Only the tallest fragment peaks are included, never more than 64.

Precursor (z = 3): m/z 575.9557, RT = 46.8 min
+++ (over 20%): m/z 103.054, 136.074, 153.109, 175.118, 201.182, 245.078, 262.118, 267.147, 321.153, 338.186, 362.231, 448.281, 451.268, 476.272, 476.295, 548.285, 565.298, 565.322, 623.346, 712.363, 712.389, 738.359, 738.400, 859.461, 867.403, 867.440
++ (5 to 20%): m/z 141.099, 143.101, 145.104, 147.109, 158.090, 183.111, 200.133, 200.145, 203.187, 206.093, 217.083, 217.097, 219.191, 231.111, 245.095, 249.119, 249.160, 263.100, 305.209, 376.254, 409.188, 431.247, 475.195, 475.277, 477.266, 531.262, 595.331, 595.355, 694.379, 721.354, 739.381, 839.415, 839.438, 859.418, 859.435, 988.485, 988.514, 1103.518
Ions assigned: y1 at 175.118, y2 at 338.186, y3 at 451.268, y4 at 565.298, y5 at 712.389, y6 at 859.435, y7 at 988.485, y8 at 1103.518, b1 at 362.231, b2 at 476.272, b3 at 623.346, b4 at 738.359, b5 at 867.403, y1-NH3 at 158.090, y2-NH3 at 321.153, y4-NH3 at 548.285, b4-NH3 at 721.354, a2 at 448.281, a3 at 595.355, a5 at 839.415, int DE at 245.078, int NF at 262.118, int FD at 263.100, int FFN at 409.188, immonium Y at 136.074, tag ion at 305.209
Top candidate: (itraq8)-GNFDEFFNLYR (0.99)
Elemental formula: C74[13C]7H112N19[15N]O22; Calculated mass: 1724.8465 Da; Precursor mass error: -0.7 ppm; Intensity explained: 59%; Backbone bonds with an ion: 10 of 10; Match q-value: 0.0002; Order not fixed by the main ion series: none

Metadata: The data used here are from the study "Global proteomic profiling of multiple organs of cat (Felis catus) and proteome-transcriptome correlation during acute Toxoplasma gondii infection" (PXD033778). The sample was prepared from Felis catus. Recorded for this sample: time: 7 days post-infection. Proteolysis: trypsin. Instrument | TripleTOF 5600.